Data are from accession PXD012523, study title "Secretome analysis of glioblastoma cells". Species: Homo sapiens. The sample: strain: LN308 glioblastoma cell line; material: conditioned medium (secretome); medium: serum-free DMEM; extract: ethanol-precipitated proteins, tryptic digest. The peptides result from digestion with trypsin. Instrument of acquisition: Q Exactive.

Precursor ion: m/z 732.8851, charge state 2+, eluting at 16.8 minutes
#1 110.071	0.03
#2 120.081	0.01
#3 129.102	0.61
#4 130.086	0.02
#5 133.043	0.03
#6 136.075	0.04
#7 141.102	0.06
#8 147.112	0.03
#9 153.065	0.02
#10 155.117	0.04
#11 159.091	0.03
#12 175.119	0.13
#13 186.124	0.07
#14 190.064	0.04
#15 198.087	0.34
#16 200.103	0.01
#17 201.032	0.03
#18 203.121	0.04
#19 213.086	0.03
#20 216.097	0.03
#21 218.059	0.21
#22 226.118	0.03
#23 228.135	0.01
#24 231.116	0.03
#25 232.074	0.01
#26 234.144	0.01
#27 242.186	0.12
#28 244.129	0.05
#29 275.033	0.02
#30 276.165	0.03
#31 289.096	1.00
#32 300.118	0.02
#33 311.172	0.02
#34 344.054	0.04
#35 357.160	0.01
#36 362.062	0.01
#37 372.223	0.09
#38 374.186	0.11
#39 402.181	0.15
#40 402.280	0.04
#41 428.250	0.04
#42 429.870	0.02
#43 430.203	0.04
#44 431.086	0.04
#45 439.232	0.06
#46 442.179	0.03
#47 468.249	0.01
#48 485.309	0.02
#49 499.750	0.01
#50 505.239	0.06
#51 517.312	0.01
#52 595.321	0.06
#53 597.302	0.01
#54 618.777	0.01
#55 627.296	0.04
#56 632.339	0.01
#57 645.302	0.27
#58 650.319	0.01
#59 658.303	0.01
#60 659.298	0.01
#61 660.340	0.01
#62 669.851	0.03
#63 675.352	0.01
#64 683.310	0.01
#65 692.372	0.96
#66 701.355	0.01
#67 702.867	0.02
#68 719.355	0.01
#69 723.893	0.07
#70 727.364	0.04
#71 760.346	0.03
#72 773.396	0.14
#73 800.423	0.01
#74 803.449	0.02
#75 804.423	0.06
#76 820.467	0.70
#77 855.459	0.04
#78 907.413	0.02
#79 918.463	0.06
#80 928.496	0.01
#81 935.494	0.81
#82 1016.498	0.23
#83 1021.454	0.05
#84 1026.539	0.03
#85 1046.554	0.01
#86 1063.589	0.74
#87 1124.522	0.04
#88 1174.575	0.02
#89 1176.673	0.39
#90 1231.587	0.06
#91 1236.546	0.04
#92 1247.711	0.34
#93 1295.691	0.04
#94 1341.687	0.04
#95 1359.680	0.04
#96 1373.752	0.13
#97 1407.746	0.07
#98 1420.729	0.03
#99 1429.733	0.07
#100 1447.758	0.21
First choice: GC[+57.0215]ALKDKPGVYTR [99%]
Chemical formula: C63H105N19O19S; Matched intensity: 67%; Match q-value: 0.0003; Species: Homo sapiens; Neutral mass: 1463.756 Da
Annotation: 175.119 [y(1)], 276.165 [y(2)], 439.232 [y(3)], 595.321 [y(5)], 692.372 [y(6)], 820.467 [y(7)], 935.494 [y(8)], 468.249 [y(8)^2], 1063.589 [y(9)], 1176.673 [y(10)], 1247.711 [y(11)], 1407.746 [y(12)], 218.059 [b(2)], 289.096 [b(3)], 402.181 [b(4)], 645.302 [b(6)], 773.396 [b(7)], 1026.539 [b(10)], 675.352 [y(6)-NH3], 803.449 [y(7)-NH3], 918.463 [y(8)-NH3], 1046.554 [y(9)-NH3], 627.296 [b(6)-H2O], 190.064 [a(2)], 374.186 [a(4)], 232.074 [int C[+57.0215]A], 242.186 [int LK], 244.129 [int KD], 372.223 [int KDK], 428.250 [int ALKD], 485.309 [int LKDK], 133.043 [C(cam) immonium], 136.075 [Y immonium]